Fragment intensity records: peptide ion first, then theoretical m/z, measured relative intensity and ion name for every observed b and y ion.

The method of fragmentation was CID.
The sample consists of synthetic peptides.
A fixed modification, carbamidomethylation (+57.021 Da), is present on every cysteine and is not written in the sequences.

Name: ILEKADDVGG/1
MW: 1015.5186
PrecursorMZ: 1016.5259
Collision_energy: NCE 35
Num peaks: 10
356.218 10 b3
484.313 30 b4
555.350 50 b5
661.315 100 y7
670.377 140 b6
785.404 320 b7
790.358 70 y8
884.472 999 b8
903.442 10 y9
941.494 180 b9

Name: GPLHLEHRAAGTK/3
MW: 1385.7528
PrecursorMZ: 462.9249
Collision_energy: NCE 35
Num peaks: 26
147.113 30 y1
155.081 90 b2
268.166 50 b3
302.182 30 y6++
305.182 20 y3
370.712 999 y7++
376.219 10 y4
405.224 130 b4
435.233 160 y8++
447.256 50 y5
470.759 40 b8++
491.775 460 y9++
506.278 20 b9++
518.309 90 b5
541.796 80 b10++
560.305 929 y10++
570.307 110 b11++
603.357 30 y6
616.847 749 y11++
620.831 290 b12++
647.351 440 b6
665.373 10 y12++
740.416 30 y7
784.410 10 b7
869.459 40 y8
982.543 20 y9

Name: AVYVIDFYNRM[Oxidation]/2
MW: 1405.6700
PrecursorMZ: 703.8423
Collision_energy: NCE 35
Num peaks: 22
322.154 140 y2
334.176 250 b3
373.668 40 y5++
433.245 519 b4
436.197 490 y3
487.724 30 y7++
537.258 40 y8++
546.329 599 b5
599.261 689 y4
618.790 849 y9++
621.319 100 b10++
661.356 280 b6
668.324 190 y10++
746.329 370 y5
808.424 430 b7
861.356 999 y6
971.487 340 b8
974.440 749 y7
1073.508 240 y8
1085.530 100 b9
1236.572 80 y9
1241.631 440 b10

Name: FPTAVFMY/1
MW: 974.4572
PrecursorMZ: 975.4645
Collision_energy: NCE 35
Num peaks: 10
313.122 10 y2
346.176 40 b3
417.213 70 b4
460.190 20 y3
516.282 529 b5
630.296 20 y5
663.350 739 b6
731.343 50 y6
794.391 999 b7
828.396 50 y7

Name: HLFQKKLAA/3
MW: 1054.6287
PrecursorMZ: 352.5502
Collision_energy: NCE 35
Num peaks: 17
161.092 90 y2
251.150 460 b2
263.642 30 b4++
265.687 40 y5++
274.176 759 y3
327.690 10 b5++
391.737 150 b6++
398.219 200 b3
402.271 310 y4
403.250 340 y7++
448.279 380 b7++
459.792 649 y8++
483.798 999 b8++
526.277 100 b4
530.366 270 y5
654.372 50 b5
658.425 20 y6

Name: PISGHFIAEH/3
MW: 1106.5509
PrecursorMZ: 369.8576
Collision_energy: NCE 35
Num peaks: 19
156.077 100 y1
211.144 80 b2
246.632 150 b5++
285.119 30 y2
298.176 20 b3
308.658 100 y5++
320.166 150 b6++
355.198 20 b4
356.156 180 y3
376.708 100 b7++
405.698 70 y7++
412.227 30 b8++
449.214 999 y8++
469.241 150 y4
476.748 50 b9++
492.257 160 b5
505.756 270 y9++
616.309 90 y5
639.325 20 b6

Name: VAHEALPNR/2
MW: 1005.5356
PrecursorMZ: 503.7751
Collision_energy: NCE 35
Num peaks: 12
175.119 20 y1
308.172 90 b3
386.215 210 y3
418.722 999 y7++
437.214 120 b4
454.241 140 y8++
499.299 50 y4
570.336 230 y5
621.336 140 b6
699.378 210 y6
832.431 10 b8
836.437 20 y7

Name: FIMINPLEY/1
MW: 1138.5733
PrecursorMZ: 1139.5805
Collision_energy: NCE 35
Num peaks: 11
392.200 40 b3
424.208 20 y3
505.284 30 b4
521.261 480 y4
619.327 260 b5
635.304 190 y5
716.380 80 b6
748.388 60 y6
829.464 170 b7
879.428 60 y7
958.507 999 b8

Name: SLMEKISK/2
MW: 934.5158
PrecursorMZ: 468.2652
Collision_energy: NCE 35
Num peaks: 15
147.113 20 y1
201.123 240 b2
234.145 50 y2
332.164 30 b3
347.229 90 y3
368.207 539 y6++
395.212 30 b7++
424.749 150 y7++
461.206 60 b4
475.324 90 y4
589.301 40 b5
604.366 350 y5
702.385 90 b6
735.407 999 y6
789.417 60 b7

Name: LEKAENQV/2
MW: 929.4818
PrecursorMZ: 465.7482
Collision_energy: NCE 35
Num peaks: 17
221.637 10 b4++
243.134 539 b2
246.145 50 y2
343.179 90 b6++
344.685 40 y6++
360.188 300 y3
371.229 130 b3
407.209 999 b7++
409.206 150 y7++
442.266 230 b4
489.230 20 y4
560.267 190 y5
571.309 420 b5
685.352 200 b6
688.362 759 y6
813.410 250 b7
817.405 70 y7

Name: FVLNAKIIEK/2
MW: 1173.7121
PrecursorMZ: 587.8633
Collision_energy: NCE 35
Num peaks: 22
247.144 210 b2
276.155 60 y2
315.713 30 y5++
351.231 10 y6++
360.228 50 b3
389.239 180 y3
408.253 80 y7++
464.795 999 y8++
474.271 350 b4
502.324 130 y4
514.329 260 y9++
514.811 340 b9++
545.308 60 b5
630.419 130 y5
673.403 30 b6
701.456 190 y6
786.487 190 b7
815.499 370 y7
899.571 130 b8
928.583 599 y8
1027.651 70 y9
1028.614 340 b9

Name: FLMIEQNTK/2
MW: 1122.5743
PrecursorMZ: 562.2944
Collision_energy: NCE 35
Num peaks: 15
248.160 360 y2
261.160 100 b2
362.203 40 y3
392.200 60 b3
432.218 60 y7++
488.760 10 y8++
490.262 30 y4
505.284 30 b4
619.305 120 y5
634.327 20 b5
732.389 120 y6
762.385 20 b6
863.429 250 y7
876.428 999 b7
977.476 330 b8

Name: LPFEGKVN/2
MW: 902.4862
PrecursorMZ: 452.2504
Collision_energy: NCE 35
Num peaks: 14
211.144 70 b2
232.129 10 y2
336.689 10 b6++
347.182 130 y6++
358.213 50 b3
386.224 60 b7++
395.708 999 y7++
417.246 120 y4
487.255 30 b4
546.288 80 y5
672.372 20 b6
693.357 260 y6
771.440 40 b7
790.409 50 y7

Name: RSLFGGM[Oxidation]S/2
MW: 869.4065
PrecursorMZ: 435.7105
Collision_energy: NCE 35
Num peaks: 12
244.140 20 b2
253.085 50 y2
310.107 60 y3
357.224 170 b3
367.128 170 y4
383.189 999 b7++
504.293 270 b4
514.197 110 y5
561.314 90 b5
618.336 180 b6
627.281 20 y6
765.371 210 b7